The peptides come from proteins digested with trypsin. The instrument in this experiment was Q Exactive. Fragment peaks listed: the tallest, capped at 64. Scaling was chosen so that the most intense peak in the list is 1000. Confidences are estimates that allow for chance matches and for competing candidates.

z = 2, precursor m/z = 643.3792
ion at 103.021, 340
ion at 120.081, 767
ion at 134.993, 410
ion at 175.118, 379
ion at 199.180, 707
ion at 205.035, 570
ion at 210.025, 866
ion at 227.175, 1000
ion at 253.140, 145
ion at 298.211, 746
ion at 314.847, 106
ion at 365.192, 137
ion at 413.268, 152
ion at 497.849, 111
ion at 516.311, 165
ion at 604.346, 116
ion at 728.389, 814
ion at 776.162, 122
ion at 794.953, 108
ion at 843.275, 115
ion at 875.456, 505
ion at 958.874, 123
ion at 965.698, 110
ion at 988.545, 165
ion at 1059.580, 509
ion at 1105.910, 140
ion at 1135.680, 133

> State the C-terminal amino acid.
The residue is arginine (R).

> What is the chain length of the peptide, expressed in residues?
Residues: 11.

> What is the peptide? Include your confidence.
- LLALFPDDLLR, 0.99

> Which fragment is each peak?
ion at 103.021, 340 unknown
ion at 120.081, 767 F immonium
ion at 134.993, 410 unknown
ion at 175.118, 379 y1
ion at 199.180, 707 a2
ion at 205.035, 570 unknown
ion at 210.025, 866 unknown
ion at 227.175, 1000 b2
ion at 253.140, 145 unknown
ion at 298.211, 746 b3
ion at 314.847, 106 unknown
ion at 365.192, 137 unknown
ion at 413.268, 152 unknown
ion at 497.849, 111 unknown
ion at 516.311, 165 y4
ion at 604.346, 116 unknown
ion at 728.389, 814 y6
ion at 776.162, 122 unknown
ion at 794.953, 108 unknown
ion at 843.275, 115 unknown
ion at 875.456, 505 y7
ion at 958.874, 123 unknown
ion at 965.698, 110 unknown
ion at 988.545, 165 y8
ion at 1059.580, 509 y9
ion at 1105.910, 140 unknown
ion at 1135.680, 133 unknown

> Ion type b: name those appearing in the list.
b2 and b3.

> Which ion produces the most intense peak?
The peak at m/z 227.175 is assigned to b2, which represents the first 2 residues (LL), charge 1+.